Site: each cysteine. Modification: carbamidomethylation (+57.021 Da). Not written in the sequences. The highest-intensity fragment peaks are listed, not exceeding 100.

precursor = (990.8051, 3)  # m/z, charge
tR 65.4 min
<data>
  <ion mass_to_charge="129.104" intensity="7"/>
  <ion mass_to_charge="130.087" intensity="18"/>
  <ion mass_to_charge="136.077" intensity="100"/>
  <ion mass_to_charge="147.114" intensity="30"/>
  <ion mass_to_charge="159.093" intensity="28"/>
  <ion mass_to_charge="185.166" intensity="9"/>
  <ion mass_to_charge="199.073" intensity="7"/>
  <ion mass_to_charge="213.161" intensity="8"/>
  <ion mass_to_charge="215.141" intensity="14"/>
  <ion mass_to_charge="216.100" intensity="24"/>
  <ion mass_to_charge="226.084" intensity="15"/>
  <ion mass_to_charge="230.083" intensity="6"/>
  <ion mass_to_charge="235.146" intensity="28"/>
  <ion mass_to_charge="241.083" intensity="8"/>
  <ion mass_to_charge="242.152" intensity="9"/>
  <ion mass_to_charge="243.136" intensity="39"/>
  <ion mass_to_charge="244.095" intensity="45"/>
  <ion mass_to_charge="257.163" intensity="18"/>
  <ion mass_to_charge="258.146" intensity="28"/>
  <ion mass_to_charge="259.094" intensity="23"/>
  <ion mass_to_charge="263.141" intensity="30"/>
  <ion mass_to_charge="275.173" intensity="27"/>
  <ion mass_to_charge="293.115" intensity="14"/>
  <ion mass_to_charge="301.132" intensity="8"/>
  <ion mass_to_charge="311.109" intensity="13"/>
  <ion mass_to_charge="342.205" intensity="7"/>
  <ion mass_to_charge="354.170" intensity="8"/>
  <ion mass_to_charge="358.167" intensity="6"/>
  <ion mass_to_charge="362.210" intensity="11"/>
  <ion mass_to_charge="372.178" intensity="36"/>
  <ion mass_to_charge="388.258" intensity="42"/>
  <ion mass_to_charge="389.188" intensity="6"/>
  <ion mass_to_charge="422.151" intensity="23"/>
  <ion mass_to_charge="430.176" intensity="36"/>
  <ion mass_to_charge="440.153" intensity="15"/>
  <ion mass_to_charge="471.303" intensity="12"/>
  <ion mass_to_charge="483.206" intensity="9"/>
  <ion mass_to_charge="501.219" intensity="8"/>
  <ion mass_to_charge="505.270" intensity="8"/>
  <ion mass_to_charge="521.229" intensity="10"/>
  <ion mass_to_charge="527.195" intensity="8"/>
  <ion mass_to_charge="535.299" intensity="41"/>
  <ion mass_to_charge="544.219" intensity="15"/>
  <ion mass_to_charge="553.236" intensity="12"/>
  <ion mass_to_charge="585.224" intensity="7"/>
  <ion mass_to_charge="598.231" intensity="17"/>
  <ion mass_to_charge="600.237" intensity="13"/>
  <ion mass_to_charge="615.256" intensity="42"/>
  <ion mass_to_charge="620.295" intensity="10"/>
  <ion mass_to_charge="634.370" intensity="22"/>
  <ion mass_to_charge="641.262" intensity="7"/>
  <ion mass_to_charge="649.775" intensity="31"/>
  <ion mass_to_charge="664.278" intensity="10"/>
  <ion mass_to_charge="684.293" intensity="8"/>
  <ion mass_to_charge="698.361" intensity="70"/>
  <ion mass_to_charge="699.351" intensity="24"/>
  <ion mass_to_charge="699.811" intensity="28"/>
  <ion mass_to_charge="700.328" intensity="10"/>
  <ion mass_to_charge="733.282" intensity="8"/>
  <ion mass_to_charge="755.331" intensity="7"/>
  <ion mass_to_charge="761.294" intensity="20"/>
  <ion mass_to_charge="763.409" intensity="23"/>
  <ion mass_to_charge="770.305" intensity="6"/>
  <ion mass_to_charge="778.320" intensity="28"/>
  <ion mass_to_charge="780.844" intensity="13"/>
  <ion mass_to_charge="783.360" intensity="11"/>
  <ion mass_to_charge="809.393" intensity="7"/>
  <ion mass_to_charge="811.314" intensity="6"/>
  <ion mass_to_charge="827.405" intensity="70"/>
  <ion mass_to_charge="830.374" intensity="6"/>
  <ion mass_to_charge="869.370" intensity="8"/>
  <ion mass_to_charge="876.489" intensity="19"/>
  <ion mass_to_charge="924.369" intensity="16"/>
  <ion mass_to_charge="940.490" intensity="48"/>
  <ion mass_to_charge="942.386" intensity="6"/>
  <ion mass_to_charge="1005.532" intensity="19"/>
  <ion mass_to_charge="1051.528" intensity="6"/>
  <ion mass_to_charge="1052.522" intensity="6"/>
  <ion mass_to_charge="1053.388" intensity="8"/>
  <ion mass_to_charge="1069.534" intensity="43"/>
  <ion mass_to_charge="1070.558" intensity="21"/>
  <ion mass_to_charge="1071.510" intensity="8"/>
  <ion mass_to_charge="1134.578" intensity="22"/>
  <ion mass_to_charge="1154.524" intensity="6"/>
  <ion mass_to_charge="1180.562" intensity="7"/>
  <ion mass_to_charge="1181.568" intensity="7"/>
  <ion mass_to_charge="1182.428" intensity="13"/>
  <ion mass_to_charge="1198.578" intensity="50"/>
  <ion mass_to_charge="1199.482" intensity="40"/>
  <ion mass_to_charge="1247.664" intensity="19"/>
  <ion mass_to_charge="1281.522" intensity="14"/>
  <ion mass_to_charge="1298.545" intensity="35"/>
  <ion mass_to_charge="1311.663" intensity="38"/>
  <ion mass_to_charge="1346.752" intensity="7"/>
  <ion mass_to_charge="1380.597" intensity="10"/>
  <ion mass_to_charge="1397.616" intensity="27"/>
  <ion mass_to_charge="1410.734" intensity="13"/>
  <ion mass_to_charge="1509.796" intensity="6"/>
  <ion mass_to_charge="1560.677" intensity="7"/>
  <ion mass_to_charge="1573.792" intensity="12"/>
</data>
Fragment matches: 147.114 is y1; 275.173 is y2; 388.258 is y3; 535.299 is y4; 698.361 is y5; 827.405 is y6; 940.490 is y7; 1069.534 is y8; 1198.578 is y9; 1311.663 is y10; 1410.734 is y11; 1573.792 is y12; 244.095 is b2; 430.176 is b3; 544.219 is b4; 615.256 is b5; 778.320 is b6; 1199.482 is b9; 1298.545 is b10; 1397.616 is b11; 1560.677 is b12; 129.104 is y1-H2O; 130.087 is y1-NH3; 257.163 is y2-H2O; 258.146 is y2-NH3; 763.409 is y6-CH4SO; 809.393 is y6-H2O; 876.489 is y7-CH4SO; 1005.532 is y8-CH4SO; 1051.528 is y8-H2O; 1134.578 is y9-CH4SO; 1180.562 is y9-H2O; 1247.664 is y10-CH4SO; 1509.796 is y12-CH4SO; 226.084 is b2-H2O; 527.195 is b4-NH3; 598.231 is b5-NH3; 761.294 is b6-NH3; 924.369 is b7-NH3; 1281.522 is b10-NH3; 1380.597 is b11-NH3; 216.100 is a2; 185.166 is internal VL-CO; 213.161 is internal VL; 215.141 is internal LE-CO; 235.146 is internal VY-CO; 241.083 is internal EE-H2O; 242.152 is internal IQ; 243.136 is internal LE; 259.094 is internal EE; 263.141 is internal VY; 293.115 is internal YE; 301.132 is internal WN; 311.109 is internal YM(+15.99); 342.205 is internal VLE; 354.170 is internal LEE-H2O; 358.167 is internal EEV; 362.210 is internal VVY; 372.178 is internal LEE; 389.188 is internal M(+15.99)IQ; 440.153 is internal EYM(+15.99); 505.270 is internal YVLE; 521.229 is internal YEEV; 553.236 is internal IEYM(+15.99); 585.224 is internal YYEE; 136.077 is immonium Y; 159.093 is immonium W; 1052.522 is y8-H2O M+1; 1181.568 is y9-H2O M+1
Shortlist:
1. NEWNAYYEEVVYVLEEIEYM(+15.99)IQK (99%)
Formula: C137H196N28O44S | Calculated mass: 2969.3681 Da | Precursor mass error: +8.5 ppm | Backbone bonds with an ion: 19 of 22 | Taxon: Homo sapiens | Neutral mass: 2969.393 Da | Order taken from the database: N1-E2, Y7-E9

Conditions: The sample under study is from Homo sapiens. Protease: trypsin. Note that fragmentation was by HCD.